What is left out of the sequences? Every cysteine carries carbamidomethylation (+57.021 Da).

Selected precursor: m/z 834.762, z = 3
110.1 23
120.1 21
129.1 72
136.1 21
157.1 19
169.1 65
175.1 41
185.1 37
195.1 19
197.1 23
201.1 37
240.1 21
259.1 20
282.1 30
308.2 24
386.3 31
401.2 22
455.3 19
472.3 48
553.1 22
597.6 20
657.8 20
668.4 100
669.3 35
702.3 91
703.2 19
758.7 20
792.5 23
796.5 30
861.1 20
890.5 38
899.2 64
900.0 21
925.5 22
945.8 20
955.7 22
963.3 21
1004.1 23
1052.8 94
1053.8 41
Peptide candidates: {"TTPVPPLPNASNVCEEKPVPAER": 0.90}
Mods: only the fixed ones; Monoisotopic mass: 2501.2584 Da; Intensity explained: 51%; Protein match: B-cell linker protein (Blnk, Q9QUN3); Position in protein: 259-281; Organism: Mus musculus; Precursor neutral mass: 2501.264 Da
Fragment matches:
472.3,y4
668.4,y6
796.5,y7
925.5,y8
657.8,y11 2+
899.2,y16 2+
955.7,y17 2+
1004.1,y18 2+
1052.8,y19 2+
702.3,y19 3+
157.1,y1-H2O
455.3,y4-NH3
185.1,b2-H2O
282.1,b3-H2O
175.1,y1 or a2
669.3,y6 isotope

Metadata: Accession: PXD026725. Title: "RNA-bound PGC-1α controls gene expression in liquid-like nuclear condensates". The biological material was derived from Mus musculus. C2C12 myotube nuclear extracts incubated with His-tagged PGC-1α CTD (or no bait), RNase A or RNasin pretreatment; His pull-down, TCA precipitation, trypsin digest, C18 cleanup; nanoLC-MS/MS DDA on Orbitrap Fusion Lumos; Progenesis export. Proteins were proteolysed with trypsin. Fragment tolerance: 0.5 m/z.